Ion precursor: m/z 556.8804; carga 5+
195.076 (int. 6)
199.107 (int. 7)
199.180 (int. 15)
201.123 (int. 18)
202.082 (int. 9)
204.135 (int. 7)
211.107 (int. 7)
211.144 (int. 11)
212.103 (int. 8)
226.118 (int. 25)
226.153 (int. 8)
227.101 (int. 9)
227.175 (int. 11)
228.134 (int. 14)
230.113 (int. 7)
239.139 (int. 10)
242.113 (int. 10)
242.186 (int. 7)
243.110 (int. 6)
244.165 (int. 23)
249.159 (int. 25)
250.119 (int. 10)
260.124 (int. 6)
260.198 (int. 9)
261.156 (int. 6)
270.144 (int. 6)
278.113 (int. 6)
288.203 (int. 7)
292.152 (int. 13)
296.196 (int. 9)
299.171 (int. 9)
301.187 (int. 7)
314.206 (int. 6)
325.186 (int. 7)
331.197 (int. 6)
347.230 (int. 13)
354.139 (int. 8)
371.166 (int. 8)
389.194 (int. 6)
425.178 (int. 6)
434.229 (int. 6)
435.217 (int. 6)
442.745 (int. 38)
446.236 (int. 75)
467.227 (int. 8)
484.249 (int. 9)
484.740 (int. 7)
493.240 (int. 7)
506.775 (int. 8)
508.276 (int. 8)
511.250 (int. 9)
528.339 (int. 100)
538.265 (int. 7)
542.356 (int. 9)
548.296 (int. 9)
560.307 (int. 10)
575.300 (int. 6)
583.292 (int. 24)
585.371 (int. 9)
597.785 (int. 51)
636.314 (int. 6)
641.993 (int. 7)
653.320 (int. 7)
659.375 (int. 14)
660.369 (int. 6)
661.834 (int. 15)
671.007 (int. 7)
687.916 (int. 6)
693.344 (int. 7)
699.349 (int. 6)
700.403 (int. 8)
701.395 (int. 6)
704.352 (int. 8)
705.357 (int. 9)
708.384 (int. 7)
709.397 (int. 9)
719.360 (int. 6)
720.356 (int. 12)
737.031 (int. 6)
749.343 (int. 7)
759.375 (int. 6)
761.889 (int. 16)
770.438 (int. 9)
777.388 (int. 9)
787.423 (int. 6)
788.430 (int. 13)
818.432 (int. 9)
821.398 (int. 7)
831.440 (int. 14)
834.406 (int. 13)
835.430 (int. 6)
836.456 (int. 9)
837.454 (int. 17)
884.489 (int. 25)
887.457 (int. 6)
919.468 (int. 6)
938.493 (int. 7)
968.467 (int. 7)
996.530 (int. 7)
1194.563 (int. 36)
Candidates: {"IANANANTSSNSLSLKPEFTHHPSSR": "98%"}
Modified residues: none
Molecular formula: C117H186N38O41
Monoisotopic mass: 2779.3638 Da
Matched intensity: 29%
Cleavages seen: 13 of 25
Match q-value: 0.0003
From protein: Lysophospholipase NTE1 (NTE1, Q04958)
Location: 535-560
Taxon: Saccharomyces cerevisiae
Order not fixed by the main ion series: I1-N3, A4-N5, A6-T8, S10-S12, S14-L15, P17-E18, P23-R26
Fragment ions: 446.236 [y4]; 583.292 [y5]; 292.152 [y5^2]; 720.356 [y6]; 821.398 [y7]; 968.467 [y8]; 484.740 [y8^2]; 1194.563 [y10]; 597.785 [y10^2]; 661.834 [y11^2]; 761.889 [y13^2]; 818.432 [y14^2]; 641.993 [y17^3]; 671.007 [y18^3]; 299.171 [b3]; 484.249 [b5]; 653.320 [y11-NH3^2]; 467.227 [b5-NH3]; 538.265 [b6-NH3]; 296.196 [internal LSL-H2O]; 314.206 [internal LSL]; 371.166 [internal ANAN]

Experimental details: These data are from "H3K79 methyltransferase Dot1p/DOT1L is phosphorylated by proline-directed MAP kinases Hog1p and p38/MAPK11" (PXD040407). The biological material was derived from Saccharomyces cerevisiae. Sample conditions: material: purified Dot1p protein (gel band). Digestion protease: trypsin. Mass spectrometer used: Q Exactive HF.